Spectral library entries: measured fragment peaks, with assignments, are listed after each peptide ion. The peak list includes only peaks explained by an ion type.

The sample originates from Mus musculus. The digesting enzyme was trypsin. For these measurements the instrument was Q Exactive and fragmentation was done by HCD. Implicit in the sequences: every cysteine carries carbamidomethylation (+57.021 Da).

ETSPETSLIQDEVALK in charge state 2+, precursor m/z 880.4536
129.102(15%)[y1-H2O]  130.086(12%)[y1-NH3]  147.113(32%)[y1]  157.098(9%)[int SP-CO]  167.081(5%)[int SP-H2O]
185.092(29%)[int SP]  199.108(27%)[int PE-CO]  203.103(13%)[a2]  213.087(29%)[b2-H2O]  227.103(86%)[int PE]
231.097(14%)[b2]  244.093(8%)[int QD]  260.197(23%)[y2]  296.124(15%)[int SPE-H2O]  300.119(40%)[b3-H2O]
310.140(22%)[int PET-H2O]  314.135(25%)[int SPE]  318.129(7%)[b3]  328.150(56%)[int PET]  331.234(47%)[y3]
357.177(5%)[int IQD]  397.171(29%)[b4-H2O]  415.181(34%)[b4]  430.304(24%)[y4]  486.216(6%)[int IQDE]
526.210(19%)[b5-H2O]  528.268(16%)[int PETSL]  559.350(18%)[y5]  641.350(12%)[int PETSLI]  674.372(36%)[y6]
712.885(32%)[y13-H2O++]  713.387(33%)[y13-H2O++ iso1]  721.891(100%)[y13++]  756.402(16%)[y14-H2O++]  765.403(19%)[y14++]
784.416(8%)[y7-H2O]  785.411(24%)[y7-NH3]  802.432(67%)[y7]  827.378(13%)[b8-H2O]  915.516(92%)[y8]
1028.601(44%)[y9]  1115.633(76%)[y10]  1216.678(75%)[y11]  1345.721(18%)[y12]  1442.773(43%)[y13]
1443.777(43%)[y13 iso1]
Probability: 99%

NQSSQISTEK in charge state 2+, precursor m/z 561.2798
84.045(19%)[immonium E-H2O]  84.081(34%)[immonium K-NH3]  86.097(35%)[immonium L/I]  87.056(74%)[a1]  101.071(29%)[immonium Q]
101.108(6%)[immonium K]  102.056(15%)[immonium E]  129.103(54%)[y1-H2O]  130.087(15%)[y1-NH3]  147.113(48%)[y1]
215.114(8%)[a2]  225.100(5%)[b2-H2O]  226.083(66%)[b2-NH3]  243.109(69%)[b2]  258.146(12%)[y2-H2O]
276.158(15%)[y2]  285.121(5%)[int QSS-H2O]  303.132(10%)[int QSS]  313.115(9%)[b3-NH3]  330.142(11%)[b3]
377.203(20%)[y3]  464.236(60%)[y4]  495.254(13%)[y9-H2O++]  552.769(13%)[parent-NH3++]  577.318(27%)[y5]
705.384(16%)[y6]  792.413(39%)[y7]  861.438(6%)[y8-H2O]  879.446(100%)[y8]  990.480(8%)[y9-NH3]
Probability: 99%

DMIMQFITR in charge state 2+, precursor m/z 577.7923
84.045(9%)[immonium Q-NH3]  86.097(100%)[immonium L/I]  101.071(7%)[immonium Q]  120.081(27%)[immonium F]  175.119(10%)[y1]
219.080(26%)[a2]  247.075(25%)[b2]  360.162(5%)[b3]  536.322(11%)[y4]  664.380(12%)[y5]
795.415(23%)[y6]  908.500(11%)[y7]
Probability: 99%

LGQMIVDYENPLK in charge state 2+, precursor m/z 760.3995
129.102(33%)[y1-H2O]  130.087(9%)[y1-NH3]  136.076(49%)[immonium Y]  143.118(7%)[a2]  147.113(22%)[y1]
171.113(24%)[b2]  183.149(8%)[int PL-CO]  186.087(22%)[int GQ]  211.144(8%)[int PL]  217.137(15%)[int MI-CO]
245.132(8%)[int MI]  299.171(93%)[b3]  317.128(13%)[int GQM]  357.249(33%)[y3]  402.216(10%)[a4]
430.211(35%)[b4]  471.292(20%)[y4]  600.336(12%)[y5]  666.339(9%)[y11-H2O++]  763.392(29%)[y6]
878.420(60%)[y7]  960.476(11%)[y8-NH3]  977.492(100%)[y8]  1090.578(46%)[y9]  1221.607(34%)[y10]
Probability: 99%